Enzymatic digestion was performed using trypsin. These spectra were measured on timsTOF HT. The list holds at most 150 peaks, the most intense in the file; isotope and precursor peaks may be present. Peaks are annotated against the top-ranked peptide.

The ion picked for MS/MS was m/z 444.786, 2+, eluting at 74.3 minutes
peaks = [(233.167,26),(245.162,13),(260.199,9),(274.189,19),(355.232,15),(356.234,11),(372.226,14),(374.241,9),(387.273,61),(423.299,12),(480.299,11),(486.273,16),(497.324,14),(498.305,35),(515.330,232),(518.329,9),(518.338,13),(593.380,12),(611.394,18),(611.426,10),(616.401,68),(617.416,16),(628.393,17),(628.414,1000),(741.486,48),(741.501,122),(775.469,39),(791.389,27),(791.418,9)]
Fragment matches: [(274.19, "y2"), (387.27, "y3"), (515.33, "y4"), (628.41, "y5"), (741.50, "y6"), (374.24, "b3"), (497.32, "y4-18"), (498.31, "y4-17"), (611.39, "y5-17"), (233.17, "a2")]
Leading candidate: FILQLVR [0.99]
PTMs: none
Molecular formula: C43H73N11O9
Calculated monoisotopic mass: 887.5593 Da
Backbone bonds with an ion: 5 of 6
Neutral mass: 887.557 Da